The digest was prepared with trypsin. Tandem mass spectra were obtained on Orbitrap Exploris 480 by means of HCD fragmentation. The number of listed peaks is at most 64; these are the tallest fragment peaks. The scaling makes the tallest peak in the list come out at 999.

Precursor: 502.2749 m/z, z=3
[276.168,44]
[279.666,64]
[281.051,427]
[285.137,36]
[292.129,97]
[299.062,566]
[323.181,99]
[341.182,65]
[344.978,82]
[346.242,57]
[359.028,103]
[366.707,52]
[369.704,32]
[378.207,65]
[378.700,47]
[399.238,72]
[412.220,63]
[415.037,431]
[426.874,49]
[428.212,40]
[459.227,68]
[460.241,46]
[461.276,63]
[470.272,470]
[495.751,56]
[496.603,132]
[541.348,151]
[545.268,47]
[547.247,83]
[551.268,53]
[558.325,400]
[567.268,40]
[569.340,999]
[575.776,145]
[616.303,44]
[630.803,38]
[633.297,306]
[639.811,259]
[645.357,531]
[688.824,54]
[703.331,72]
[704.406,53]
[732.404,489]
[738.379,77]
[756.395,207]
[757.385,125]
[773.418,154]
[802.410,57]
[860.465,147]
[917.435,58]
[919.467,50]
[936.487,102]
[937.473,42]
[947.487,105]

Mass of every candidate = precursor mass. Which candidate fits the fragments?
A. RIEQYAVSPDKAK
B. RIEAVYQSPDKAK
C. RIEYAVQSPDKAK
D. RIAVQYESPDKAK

B

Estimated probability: 99%
Peak identities:
b5-H2O++ 276.168
y5++ 279.666
int(YQ) 292.129
y6++ 323.181
int(PDK) 341.182
y3 346.242
b6++ 366.707
y7-H2O++ 378.207
y7-NH3++ 378.700
b3 399.238
int(PDKA) 412.220
int(SPDK) 428.212
y4 461.276
b4 470.272
precursor-NH3+++ 496.603
a5 541.348
y5 558.325
b5 569.340
y6 645.357
a6 704.406
b6 732.404
y7-NH3 756.395
y7 773.418
b7 860.465
y8-NH3 919.467
y8 936.487
b8 947.487
Likely interfering peptide: LEPGGHDVSAPEGSR, 3+, precursor 503.24. Ions: y5 545.268, y6 616.303, y8 802.410, y9 917.435